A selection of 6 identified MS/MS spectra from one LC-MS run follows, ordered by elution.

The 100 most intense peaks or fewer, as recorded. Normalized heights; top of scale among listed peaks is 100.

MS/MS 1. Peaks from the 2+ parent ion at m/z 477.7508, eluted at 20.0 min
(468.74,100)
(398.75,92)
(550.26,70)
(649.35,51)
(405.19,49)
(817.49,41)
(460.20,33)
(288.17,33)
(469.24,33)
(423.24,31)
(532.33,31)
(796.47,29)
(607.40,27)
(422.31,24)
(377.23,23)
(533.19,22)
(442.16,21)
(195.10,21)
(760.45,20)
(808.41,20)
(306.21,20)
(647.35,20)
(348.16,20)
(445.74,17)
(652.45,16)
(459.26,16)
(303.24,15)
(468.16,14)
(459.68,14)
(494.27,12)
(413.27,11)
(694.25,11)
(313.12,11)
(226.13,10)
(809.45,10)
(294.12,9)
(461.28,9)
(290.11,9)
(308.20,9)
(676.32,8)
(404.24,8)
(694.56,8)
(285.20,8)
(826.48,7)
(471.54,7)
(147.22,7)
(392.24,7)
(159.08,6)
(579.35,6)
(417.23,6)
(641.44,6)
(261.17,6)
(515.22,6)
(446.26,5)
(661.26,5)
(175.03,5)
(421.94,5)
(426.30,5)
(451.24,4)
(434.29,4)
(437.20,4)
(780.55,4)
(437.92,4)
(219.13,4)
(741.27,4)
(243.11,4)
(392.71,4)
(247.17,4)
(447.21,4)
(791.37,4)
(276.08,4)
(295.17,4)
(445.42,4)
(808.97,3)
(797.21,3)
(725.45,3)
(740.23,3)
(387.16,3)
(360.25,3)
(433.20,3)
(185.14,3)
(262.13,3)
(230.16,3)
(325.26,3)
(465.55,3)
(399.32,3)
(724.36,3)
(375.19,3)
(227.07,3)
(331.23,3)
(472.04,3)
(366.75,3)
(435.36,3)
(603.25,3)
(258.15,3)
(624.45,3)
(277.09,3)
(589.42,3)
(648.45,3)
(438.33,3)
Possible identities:
1. HGIDALSNK | almost certain, 99%
Intensity explained: 36%
Explained peaks: 147.22 y1 | 195.10 b2 | 261.17 y2 | 290.11 b3-H2O | 308.20 b3 | 331.23 y3-NH3 | 348.16 y3 | 405.19 b4-H2O or b8²⁺ | 423.24 b4 | 461.28 y4 | 468.74 p-H2O²⁺ | 494.27 b5 | 532.33 y5 | 589.42 b6-H2O | 607.40 b6 | 647.35 y6 | 648.45 y6+i | 676.32 b7-H2O | 694.25 b7 | 760.45 y7 | 791.37 b8-NH3 | 808.41 b8 | 817.49 y8

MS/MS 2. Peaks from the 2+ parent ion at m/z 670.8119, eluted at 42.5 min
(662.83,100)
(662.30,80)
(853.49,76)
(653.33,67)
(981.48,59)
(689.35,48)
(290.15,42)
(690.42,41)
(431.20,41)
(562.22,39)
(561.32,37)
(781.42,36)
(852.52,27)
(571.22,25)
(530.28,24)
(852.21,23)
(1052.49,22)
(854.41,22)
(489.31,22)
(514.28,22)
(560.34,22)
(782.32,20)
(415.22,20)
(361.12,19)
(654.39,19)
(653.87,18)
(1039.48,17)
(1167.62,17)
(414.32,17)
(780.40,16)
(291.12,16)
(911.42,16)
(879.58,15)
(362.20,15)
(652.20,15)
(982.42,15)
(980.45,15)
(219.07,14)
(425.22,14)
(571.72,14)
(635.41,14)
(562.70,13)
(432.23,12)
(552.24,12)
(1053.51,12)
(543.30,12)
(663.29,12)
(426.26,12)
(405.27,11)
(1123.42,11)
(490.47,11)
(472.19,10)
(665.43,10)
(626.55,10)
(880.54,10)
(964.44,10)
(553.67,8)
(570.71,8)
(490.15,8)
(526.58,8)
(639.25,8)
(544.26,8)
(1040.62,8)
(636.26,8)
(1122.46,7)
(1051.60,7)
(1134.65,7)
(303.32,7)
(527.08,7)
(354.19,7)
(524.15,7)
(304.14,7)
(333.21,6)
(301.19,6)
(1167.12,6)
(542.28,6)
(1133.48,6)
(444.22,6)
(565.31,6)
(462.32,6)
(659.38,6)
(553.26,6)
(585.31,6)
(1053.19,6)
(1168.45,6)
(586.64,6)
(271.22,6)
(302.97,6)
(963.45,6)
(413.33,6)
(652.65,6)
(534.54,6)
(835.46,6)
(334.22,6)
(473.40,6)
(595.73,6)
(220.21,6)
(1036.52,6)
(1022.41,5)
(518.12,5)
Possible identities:
1. AFAAQYEEQQR | almost certain, 99%
Intensity explained: 33%
Explained peaks: 219.07 b2 | 290.15 b3 | 303.32 y2 | 333.21 a4 | 361.12 b4 | 413.33 y3-H2O | 431.20 y3 | 432.23 y3+i | 472.19 b5-NH3 | 489.31 b5 | 490.15 b5+i | 542.28 y4-H2O | 543.30 y4-NH3 | 560.34 y4 | 562.22 y9²⁺ | 635.41 y10²⁺ or b6-NH3 | 652.20 b6 | 662.30 p-H2O²⁺ | 689.35 y5 | 781.42 b7 | 782.32 b7+i | 835.46 y6-NH3 | 852.52 y6 | 963.45 y7-NH3 | 980.45 y7 | 1051.60 y8 | 1122.46 y9

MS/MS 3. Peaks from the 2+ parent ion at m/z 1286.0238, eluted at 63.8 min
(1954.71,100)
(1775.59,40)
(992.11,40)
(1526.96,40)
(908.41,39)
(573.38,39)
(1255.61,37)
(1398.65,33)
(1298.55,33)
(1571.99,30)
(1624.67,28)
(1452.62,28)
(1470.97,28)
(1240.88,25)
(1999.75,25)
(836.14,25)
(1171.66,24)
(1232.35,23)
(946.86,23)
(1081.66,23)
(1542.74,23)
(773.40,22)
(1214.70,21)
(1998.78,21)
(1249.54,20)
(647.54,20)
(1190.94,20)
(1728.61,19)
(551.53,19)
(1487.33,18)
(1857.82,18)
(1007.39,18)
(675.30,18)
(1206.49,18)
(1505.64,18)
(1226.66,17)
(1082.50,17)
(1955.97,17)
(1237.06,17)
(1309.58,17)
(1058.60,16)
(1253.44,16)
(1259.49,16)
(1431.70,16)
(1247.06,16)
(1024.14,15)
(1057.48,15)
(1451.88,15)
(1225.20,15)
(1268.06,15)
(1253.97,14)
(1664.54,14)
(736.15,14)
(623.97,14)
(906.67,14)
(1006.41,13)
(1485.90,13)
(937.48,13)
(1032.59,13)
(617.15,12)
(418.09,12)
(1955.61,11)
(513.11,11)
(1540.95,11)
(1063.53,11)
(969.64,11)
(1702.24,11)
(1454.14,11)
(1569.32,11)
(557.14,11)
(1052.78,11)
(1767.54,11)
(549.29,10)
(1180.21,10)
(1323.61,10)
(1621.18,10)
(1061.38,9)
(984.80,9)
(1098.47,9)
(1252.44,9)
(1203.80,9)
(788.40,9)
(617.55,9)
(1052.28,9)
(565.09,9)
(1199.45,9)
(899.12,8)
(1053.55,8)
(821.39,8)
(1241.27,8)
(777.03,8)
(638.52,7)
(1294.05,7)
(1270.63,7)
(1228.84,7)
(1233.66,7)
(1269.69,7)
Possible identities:
1. AAC[Carbamidomethyl]DAQPEC[Carbamidomethyl]VAGDC[Carbamidomethyl]SATAYPSDVR | highly likely, 90%
Intensity explained: 24%
Explained peaks: 418.09 b4 | 573.38 y5 | 617.15 b6 | 908.41 y8 | 1226.66 y11 | 1323.61 y12-H2O | 1398.65 y13 | 1452.62 y14-NH3 | 1505.64 b14 | 1728.61 y16 | 1857.82 y17 | 1954.71 y18 | 1955.61 y18+i | 1998.78 b19 | 1999.75 b19+i

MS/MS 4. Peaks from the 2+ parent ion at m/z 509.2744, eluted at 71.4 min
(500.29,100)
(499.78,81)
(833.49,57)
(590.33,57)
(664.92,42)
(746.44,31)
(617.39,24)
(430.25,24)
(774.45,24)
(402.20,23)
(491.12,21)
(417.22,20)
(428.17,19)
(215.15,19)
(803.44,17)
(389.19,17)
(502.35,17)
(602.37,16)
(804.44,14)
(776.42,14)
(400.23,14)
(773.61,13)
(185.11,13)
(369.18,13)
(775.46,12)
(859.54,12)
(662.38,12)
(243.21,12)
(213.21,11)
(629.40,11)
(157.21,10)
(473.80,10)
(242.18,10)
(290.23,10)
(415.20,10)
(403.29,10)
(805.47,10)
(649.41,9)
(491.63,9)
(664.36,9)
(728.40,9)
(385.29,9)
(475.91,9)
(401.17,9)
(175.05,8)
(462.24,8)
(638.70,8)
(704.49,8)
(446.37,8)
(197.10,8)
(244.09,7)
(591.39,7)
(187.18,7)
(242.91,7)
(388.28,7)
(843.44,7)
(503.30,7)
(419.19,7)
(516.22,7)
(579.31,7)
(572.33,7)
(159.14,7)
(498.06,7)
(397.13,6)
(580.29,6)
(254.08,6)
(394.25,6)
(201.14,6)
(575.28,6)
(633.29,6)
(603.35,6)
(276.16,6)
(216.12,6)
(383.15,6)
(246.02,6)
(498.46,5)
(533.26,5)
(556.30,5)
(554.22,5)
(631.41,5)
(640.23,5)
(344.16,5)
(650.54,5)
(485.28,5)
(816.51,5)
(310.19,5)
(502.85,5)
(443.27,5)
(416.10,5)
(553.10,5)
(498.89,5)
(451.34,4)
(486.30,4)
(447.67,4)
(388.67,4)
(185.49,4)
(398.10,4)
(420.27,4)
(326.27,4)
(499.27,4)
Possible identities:
1. ALGWGSGLTR | almost certain, 99%
Intensity explained: 34%
Explained peaks: 157.21 a2 | 159.14 immonium W | 175.05 y1 | 185.11 b2 | 242.18 b3 | 276.16 y2 | 389.19 y3 | 400.23 a4 | 417.22 y8²⁺ | 428.17 b4 | 446.37 y4 | 473.80 y9²⁺ | 485.28 b5 | 500.29 p-H2O²⁺ | 533.26 y5 | 554.22 b6-H2O | 590.33 y6 | 591.39 y6+i | 629.40 b7 | 776.42 y7 | 833.49 y8 | 843.44 b9

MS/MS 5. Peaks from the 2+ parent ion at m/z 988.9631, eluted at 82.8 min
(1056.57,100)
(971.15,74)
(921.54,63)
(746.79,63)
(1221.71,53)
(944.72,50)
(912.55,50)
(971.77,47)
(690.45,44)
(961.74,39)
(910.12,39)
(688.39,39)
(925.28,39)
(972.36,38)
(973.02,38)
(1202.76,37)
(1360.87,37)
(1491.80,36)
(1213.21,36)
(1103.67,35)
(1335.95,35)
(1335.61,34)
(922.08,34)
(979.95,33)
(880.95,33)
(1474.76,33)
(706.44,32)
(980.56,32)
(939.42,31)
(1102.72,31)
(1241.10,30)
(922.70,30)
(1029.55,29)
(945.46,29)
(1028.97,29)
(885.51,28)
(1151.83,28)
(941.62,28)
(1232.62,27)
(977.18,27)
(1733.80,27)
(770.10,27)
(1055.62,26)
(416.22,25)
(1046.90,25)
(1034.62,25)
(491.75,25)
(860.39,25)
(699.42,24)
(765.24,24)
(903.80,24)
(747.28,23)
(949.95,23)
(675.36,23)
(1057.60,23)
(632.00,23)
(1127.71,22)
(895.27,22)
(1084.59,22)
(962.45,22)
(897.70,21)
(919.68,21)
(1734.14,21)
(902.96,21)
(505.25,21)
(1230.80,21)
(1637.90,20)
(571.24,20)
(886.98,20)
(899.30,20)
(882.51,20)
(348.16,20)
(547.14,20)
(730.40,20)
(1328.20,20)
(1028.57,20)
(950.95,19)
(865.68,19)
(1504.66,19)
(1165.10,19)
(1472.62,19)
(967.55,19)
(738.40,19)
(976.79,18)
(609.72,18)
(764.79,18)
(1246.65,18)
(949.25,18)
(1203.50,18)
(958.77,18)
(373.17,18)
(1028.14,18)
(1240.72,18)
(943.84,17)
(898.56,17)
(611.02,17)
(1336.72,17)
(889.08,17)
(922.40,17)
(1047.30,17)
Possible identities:
1. TAAELGVDGELAAM[Oxidation]C[Carbamidomethyl]VEPK | almost certain, 98%
Intensity explained: 16%
Explained peaks: 373.17 y3 or b4 | 611.02 y11²⁺ | 746.79 y14²⁺ | 921.54 y8 | 979.95 p-H2O²⁺ | 1034.62 y9 | 1056.57 b11 | 1057.60 b11+i | 1127.71 b12 | 1335.95 y12 | 1491.80 y14 | 1733.80 b17 or y16

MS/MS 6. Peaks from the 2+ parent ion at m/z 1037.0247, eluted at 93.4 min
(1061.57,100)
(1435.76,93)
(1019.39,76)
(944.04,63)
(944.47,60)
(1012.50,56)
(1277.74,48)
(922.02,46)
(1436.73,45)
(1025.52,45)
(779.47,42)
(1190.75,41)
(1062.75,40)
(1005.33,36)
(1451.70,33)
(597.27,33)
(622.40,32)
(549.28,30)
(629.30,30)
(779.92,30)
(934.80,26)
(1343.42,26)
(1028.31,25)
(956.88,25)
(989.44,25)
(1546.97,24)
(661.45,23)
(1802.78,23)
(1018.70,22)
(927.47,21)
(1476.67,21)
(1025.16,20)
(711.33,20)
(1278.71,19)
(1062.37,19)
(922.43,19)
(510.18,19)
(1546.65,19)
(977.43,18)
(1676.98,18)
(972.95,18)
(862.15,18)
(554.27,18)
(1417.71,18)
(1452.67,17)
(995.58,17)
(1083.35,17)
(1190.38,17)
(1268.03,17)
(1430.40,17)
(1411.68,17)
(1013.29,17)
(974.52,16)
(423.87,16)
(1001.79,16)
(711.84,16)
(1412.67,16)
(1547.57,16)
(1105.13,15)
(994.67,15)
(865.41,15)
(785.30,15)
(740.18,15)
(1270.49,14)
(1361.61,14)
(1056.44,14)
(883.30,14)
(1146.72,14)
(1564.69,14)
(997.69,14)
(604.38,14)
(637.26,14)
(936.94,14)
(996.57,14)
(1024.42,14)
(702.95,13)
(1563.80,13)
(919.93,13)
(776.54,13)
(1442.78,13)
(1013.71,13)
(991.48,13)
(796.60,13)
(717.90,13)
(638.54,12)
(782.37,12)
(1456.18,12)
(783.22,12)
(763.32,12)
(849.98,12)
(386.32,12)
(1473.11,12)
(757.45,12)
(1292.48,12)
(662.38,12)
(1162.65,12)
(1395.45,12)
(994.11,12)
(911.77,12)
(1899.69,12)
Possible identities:
1. GEPLLQGTSEPDQVNTIFK | almost certain, 99%
Intensity explained: 35%
Explained peaks: 510.18 b5 | 604.38 y5-H2O | 622.40 y5 | 638.54 b6 | 779.47 b8-NH3 | 796.60 b8 | 865.41 b9-H2O | 944.04 y17²⁺ | 995.58 b10-NH3 | 996.57 b10-NH3+i | 1012.50 b10 | 1028.31 p-H2O²⁺ | 1061.57 y9 | 1190.75 y10 | 1277.74 y11 | 1278.71 y11+i | 1417.71 y13-H2O | 1435.76 y13 | 1436.73 y13+i | 1451.70 b14 | 1452.67 b14+i | 1563.80 y14 | 1564.69 y14+i | 1676.98 y15

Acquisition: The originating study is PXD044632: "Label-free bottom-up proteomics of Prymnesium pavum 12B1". The biological material was derived from Prymnesium parvum. Experimental condition: strain: 12B1; material: lyophilized cell pellet; extract: tryptic peptides (urea/SDS lysate). Digestion: trypsin. Precursors were fragmented using CID; instrument: Orbitrap Fusion. Low-resolution MS/MS; allow 0.5 m/z on fragment masses.